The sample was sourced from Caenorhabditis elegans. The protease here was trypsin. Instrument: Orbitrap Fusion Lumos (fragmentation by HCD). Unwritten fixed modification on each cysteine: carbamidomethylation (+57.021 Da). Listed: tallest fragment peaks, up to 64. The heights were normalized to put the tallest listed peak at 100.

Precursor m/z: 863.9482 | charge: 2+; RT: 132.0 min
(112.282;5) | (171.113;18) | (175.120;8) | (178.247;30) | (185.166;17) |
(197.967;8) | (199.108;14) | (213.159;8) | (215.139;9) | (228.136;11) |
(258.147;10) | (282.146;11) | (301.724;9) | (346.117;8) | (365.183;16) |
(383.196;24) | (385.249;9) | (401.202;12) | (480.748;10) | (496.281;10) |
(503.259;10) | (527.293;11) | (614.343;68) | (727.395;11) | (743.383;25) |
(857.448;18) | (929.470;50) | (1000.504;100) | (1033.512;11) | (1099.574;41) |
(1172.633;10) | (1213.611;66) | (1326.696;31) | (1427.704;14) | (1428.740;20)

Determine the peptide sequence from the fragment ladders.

Precursor: m/z 863.9482; charge: 2+; neutral mass: 1725.882 Da.

y series, C-terminal residue first, counted from water plus a proton (19.018):
y1 175.120: +156.102 = R
y? 614.343: +439.223 = an unresolved gap
y? 743.383: +129.040 = E
y? 929.470: +186.087 = W
y? 1000.504: +71.034 = A
y? 1099.574: +99.070 = V
y? 1213.611: +114.037 = N
y? 1326.696: +113.085 = L/I
The gap from the last y ion to the whole peptide (MH+) is 400.19, which corresponds to an unresolved gap

Stepping through the b ions from the N-terminus, beginning from a proton (1.007):
b2 199.108: +198.101 = a gap that fits P + T (order open)
b4 401.202: +202.094 = a gap that fits A + M, or T + T (order open)
b? 727.395: +326.193 = an unresolved gap

Partial sequence: [198.101][202.094]LNVAWE[439.223]R. Read L as L or I.

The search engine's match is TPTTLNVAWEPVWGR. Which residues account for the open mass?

- TP: calculated 198.100, observed 198.101
- TT: calculated 202.095, observed 202.094
- PVWG: calculated 439.222, observed 439.223
Total: 1725.884 Da calculated, 1725.882 Da from the precursor.

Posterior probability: 0.99
Interpreted peaks: 171.113 a2; 175.120 y1; 199.108 b2; 215.139 int(TL); 228.136 int(LN); 282.146 b3-H2O; 383.196 b4-H2O; 401.202 b4; 496.281 b5-H2O; 614.343 y5; 727.395 b7; 743.383 y6; 929.470 y7; 1000.504 y8; 1099.574 y9; 1213.611 y10; 1326.696 y11